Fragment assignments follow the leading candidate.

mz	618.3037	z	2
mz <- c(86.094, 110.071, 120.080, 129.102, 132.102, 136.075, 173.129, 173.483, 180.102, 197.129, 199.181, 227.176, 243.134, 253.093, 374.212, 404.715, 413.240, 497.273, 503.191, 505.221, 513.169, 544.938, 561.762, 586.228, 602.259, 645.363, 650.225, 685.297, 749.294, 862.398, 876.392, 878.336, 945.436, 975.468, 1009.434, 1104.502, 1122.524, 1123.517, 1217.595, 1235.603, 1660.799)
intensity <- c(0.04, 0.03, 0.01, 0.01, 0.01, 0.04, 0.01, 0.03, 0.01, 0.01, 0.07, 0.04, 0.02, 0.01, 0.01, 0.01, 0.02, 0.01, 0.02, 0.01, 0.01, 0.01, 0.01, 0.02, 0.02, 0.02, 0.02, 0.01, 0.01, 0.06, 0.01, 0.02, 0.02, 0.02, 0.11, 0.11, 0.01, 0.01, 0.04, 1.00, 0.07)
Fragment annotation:
1235.60	prec
1009.43	y8
1104.50	b9
199.18	a2
862.40	y7
136.08	immonium Y
227.18	b2
110.07	immonium H
503.19	int(SYDH)
945.44	y8-CH4SO
975.47	b8
243.13	y2-H2O
497.27	y4
876.39	b7
132.10	y1
561.76	y9²⁺
513.17	int(M[+15.9949]SYD)
505.22	y8²⁺
1122.52	y9
374.21	b3
Candidates, best first:
- ILM[+15.9949]SYDHVEL	confident, 99%
Mods: oxidation on M3 | Chemical formula: C55H86N12O18S | Monoisotopic mass: 1234.5904 Da | Error: +2.0 ppm | Backbone bonds with an ion: 7 of 9 | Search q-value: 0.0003 | Source protein: WW domain-binding protein 2 (WBP2, Q969T9) | Residues: 21-30 | Neutral mass: 1234.593 Da

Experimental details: In terms of species, the sample is from Homo sapiens. Recorded for this sample: run type: fraction series; strain: SK-N-MC expressing HLA-A*02:01; material: cells; health: Ewing sarcoma; treatment: untreated; extract: HLA class I peptides (bb7.2 immunoprecipitation); fraction: 6. No protease was added before measurement. Source instrument: Orbitrap Fusion.